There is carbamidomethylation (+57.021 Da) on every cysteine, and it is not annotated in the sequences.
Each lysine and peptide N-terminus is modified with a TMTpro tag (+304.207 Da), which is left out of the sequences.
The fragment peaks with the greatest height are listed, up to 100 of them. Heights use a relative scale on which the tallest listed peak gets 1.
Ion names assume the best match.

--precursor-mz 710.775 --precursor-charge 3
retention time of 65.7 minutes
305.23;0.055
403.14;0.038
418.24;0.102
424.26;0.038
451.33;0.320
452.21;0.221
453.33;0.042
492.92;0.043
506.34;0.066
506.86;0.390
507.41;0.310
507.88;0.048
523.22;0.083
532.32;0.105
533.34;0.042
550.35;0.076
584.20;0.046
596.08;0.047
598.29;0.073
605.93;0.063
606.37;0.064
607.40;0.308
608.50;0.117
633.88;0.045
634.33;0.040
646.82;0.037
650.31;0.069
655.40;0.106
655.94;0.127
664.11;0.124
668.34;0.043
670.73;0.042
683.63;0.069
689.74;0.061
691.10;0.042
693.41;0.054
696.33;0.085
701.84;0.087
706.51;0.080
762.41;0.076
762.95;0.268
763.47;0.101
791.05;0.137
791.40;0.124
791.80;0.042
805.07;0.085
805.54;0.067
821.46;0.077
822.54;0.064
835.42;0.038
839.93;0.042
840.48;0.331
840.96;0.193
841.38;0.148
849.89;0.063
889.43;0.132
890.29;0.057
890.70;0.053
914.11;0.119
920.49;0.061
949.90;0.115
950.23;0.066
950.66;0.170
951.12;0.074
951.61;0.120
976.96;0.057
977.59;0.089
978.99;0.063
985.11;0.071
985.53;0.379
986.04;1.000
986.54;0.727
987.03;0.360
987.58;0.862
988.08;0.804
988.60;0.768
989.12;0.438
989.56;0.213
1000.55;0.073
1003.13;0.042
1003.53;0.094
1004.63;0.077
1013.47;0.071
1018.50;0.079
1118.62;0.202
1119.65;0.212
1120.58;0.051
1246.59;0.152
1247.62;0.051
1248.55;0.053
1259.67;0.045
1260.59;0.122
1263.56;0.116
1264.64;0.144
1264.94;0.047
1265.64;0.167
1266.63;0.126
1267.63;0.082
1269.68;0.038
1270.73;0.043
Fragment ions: b4^2 (506.86) | y1 (451.33) | y3 (607.40) | b9^2 (762.95) | y8 (1118.62) | b11^2 (840.96) | b10^2 (791.05) | y3 M+1 (608.50) | b7^2 (655.40) | y2-H2O (532.32) | b2 (523.22) | y4 (706.51) | y5 (821.46) | y2 (550.35) | b6^2 (605.93) | y6 (920.49) | a1 (424.26)
Candidate peptides:
  FAGKPTVDVGVK (prob. 99%)
Theoretical neutral mass: 2129.3030 Da
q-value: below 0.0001
Measured neutral mass: 2129.303 Da

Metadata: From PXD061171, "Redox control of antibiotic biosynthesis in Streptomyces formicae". The sample originates from Streptomyces formicae. Conditions of this sample: material: whole-cell biomass; medium: SFM agar; time: 5 days growth. Enzyme: trypsin. The mass spectrometer used was Orbitrap Eclipse, with CID as the fragmentation method. Fragments were measured at unit resolution, so match them within 0.5 m/z.